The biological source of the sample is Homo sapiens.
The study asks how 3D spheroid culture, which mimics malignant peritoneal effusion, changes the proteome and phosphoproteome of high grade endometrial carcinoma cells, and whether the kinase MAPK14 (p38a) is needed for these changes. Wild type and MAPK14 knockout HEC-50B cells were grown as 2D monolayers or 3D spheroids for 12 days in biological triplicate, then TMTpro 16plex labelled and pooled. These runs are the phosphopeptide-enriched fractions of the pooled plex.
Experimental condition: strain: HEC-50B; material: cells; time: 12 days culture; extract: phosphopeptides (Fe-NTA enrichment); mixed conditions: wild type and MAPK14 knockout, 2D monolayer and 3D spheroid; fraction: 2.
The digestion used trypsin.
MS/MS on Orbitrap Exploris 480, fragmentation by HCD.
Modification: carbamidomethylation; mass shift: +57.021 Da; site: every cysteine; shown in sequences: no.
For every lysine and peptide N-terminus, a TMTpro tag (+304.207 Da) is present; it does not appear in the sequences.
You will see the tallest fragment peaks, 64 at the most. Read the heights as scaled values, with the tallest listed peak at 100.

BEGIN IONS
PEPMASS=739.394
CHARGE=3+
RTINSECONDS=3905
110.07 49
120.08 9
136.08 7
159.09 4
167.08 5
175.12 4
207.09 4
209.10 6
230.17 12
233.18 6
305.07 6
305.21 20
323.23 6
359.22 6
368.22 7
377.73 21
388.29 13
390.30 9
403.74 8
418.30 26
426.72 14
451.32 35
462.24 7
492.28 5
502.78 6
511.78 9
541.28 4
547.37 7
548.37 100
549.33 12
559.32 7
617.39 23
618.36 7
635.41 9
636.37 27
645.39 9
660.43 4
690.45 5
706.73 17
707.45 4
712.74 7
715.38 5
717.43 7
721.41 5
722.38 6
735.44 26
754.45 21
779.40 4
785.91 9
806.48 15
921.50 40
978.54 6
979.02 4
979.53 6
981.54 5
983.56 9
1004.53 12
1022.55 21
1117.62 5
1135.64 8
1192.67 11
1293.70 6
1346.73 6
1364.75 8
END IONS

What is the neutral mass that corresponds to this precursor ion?
The neutral mass is 2215.160 Da, from (m/z − 1.00728) × 3.

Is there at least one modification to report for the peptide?
Yes, the following: phosphorylation on S13.

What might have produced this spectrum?
LMSVADTLGTAHS(ph)PK (confidence 99%)

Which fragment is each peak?
548.37 -> y2, 110.07 -> imm H, 921.50 -> b6, 451.32 -> y1, 636.37 -> b3, 418.30 -> b1, 735.44 -> b4, 617.39 -> y3-H3PO4, 1022.55 -> b7, 754.45 -> y4-H3PO4, 377.73 -> y4-H3PO4++, 305.21 -> tag ion, 706.73 -> parent-H3PO4+++, 806.48 -> b5, 426.72 -> y4++, 1004.53 -> b7-H2O, 1192.67 -> b9, 983.56 -> y7-H3PO4, 785.91 -> b13-H3PO4++, 390.30 -> a1, 1135.64 -> b8, 1364.75 -> b11, 717.43 -> b4-H2O, 618.36 -> b3-H2O, 462.24 -> y5++, 1293.70 -> b10, 209.10 -> internal AH, 305.07 -> internal HS(ph), 1346.73 -> b11-H2O, 715.38 -> y3, 492.28 -> y7-H3PO4++, 1117.62 -> b8-H2O, 707.45 -> a4, 541.28 -> y7++